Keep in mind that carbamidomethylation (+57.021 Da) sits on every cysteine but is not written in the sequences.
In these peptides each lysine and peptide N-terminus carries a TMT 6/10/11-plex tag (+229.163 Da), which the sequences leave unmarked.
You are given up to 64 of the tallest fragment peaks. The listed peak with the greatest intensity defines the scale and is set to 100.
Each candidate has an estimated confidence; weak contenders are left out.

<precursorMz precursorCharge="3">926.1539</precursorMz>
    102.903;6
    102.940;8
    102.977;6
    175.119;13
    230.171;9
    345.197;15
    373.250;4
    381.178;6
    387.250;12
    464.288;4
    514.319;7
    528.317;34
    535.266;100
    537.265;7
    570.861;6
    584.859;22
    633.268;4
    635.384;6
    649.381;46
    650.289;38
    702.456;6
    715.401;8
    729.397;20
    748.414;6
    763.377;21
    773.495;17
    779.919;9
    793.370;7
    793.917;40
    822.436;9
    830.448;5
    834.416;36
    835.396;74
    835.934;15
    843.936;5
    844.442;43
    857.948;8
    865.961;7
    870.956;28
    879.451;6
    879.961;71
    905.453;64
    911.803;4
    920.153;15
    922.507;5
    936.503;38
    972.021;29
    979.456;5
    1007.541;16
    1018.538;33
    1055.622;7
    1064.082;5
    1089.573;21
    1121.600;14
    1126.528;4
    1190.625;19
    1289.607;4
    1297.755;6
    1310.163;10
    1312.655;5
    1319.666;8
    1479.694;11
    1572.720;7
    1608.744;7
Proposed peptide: DKAPGQLECETAIAALN(+0.98)SCLR, 99%
Modified residues: deamidation on N17
Matched intensity: 79%
Bonds covered: 17 of 20
Peak assignments:
- 175.119: y1
- 535.266: y4
- 650.289: y5
- 763.377: y6
- 834.416: y7
- 905.453: y8
- 1018.538: y9
- 1089.573: y10
- 1190.625: y11
- 1319.666: y12
- 1479.694: y13
- 1608.744: y14
- 345.197: b1
- 702.456: b2
- 773.495: b3
- 387.250: b3(2+)
- 464.288: b5(2+)
- 1055.622: b6
- 528.317: b6(2+)
- 584.859: b7(2+)
- 1297.755: b8
- 649.381: b8(2+)
- 729.397: b9(2+)
- 793.917: b10(2+)
- 844.442: b11(2+)
- 879.961: b12(2+)
- 936.503: b13(2+)
- 972.021: b14(2+)
- 1007.541: b15(2+)
- 1064.082: b16(2+)
- 1121.600: b17(2+)
- 633.268: y5-NH3
- 835.934: b11-NH3(2+)
- 870.956: b12-H2O(2+)
- 920.153: precursor-H2O(3+)
- 230.171: intact tag

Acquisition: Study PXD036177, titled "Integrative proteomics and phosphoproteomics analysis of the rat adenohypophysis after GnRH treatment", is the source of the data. The sample derives from Rattus norvegicus. Conditions of this sample: material: adenohypophysis; multiplexed conditions: negative control and GnRH (gonadorelin) treated. Digestion: trypsin. Run on Q Exactive HF, fragmented with HCD.